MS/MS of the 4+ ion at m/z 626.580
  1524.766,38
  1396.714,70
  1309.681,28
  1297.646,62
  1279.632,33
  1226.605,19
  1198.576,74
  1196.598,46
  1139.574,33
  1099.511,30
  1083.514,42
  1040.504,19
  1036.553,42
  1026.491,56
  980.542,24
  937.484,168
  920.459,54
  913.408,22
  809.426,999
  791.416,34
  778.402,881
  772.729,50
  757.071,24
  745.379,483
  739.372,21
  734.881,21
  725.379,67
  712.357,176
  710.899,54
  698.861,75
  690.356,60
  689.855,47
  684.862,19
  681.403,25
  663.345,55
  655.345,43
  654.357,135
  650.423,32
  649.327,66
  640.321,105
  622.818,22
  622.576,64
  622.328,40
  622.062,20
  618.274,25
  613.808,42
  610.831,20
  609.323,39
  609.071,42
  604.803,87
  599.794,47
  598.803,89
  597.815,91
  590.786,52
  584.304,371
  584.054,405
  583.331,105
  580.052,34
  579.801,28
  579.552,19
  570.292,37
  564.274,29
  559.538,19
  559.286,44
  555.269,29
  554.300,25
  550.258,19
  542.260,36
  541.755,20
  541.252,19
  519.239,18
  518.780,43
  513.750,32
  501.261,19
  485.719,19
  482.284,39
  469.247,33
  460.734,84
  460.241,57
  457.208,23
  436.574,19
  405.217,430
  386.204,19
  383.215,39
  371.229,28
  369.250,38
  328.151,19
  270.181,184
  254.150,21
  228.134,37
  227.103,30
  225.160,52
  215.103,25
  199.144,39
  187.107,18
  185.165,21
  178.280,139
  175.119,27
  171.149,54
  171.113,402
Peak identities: {"y1": 175.119, "y3": 383.215, "y4": 482.284, "y5": 583.331, "y7": 809.426, "y7++": 405.217, "y8": 937.484, "y8++": 469.247, "y9": 1036.553, "y9++": 518.780, "y10++": 554.300, "y11++": 597.815, "y12++": 654.357, "y12+++": 436.574, "y13++": 710.899, "y18+++": 663.345, "y19+++": 712.357, "y20+++": 745.379, "y20++++": 559.286, "y21+++": 778.402, "y21++++": 584.054, "b2": 171.113, "b3": 270.181, "b4": 369.250, "b9++": 485.719, "b10": 1083.514, "b10++": 542.260, "b11": 1196.598, "b11++": 598.803, "b12": 1309.681, "b12++": 655.345, "b13": 1396.714, "b13++": 698.861, "y7-H2O": 791.416, "y8-NH3": 920.459, "y8-H2O++": 460.241, "y8-NH3++": 460.734, "b13-H2O++": 689.855, "b14-H2O++": 725.379, "parent-NH3++++": 622.328, "internal-VV-CO": 171.149, "internal-VV": 199.144, "internal-PE": 227.103, "internal-VQ": 228.134, "internal-PET": 328.151, "internal-LSAV": 371.229, "internal-SAVQ": 386.204, "y20++++ iso1": 559.538, "y21++++ iso1": 584.304, "parent-NH3++++ iso1": 622.576, "b13-H2O++ iso1": 690.356}
Top candidate: AVVVM(ox)DSDHIILSAVQPETVAHR
Est. probability: 99%
Alternative assignments: none found
PTMs: oxidation on M5 | Explained intensity: 79% | Cleavages seen: 16 of 22 | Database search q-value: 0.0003 | Taxon: Bacillus subtilis | Measured neutral mass: 2502.291 Da | Residues the ladder does not order: A1-V2, D6-H9, P17-E18, A21-H22

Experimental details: The sample is from Bacillus subtilis subsp. subtilis str. 168. The sample: strain: 168; material: cells, soluble proteome; treatment: in-cell crosslinking with DSSO; extract: crosslinked peptides enriched by cation exchange and size exclusion chromatography. The peptides come from proteins digested with trypsin. The instrument used was Orbitrap Fusion Lumos.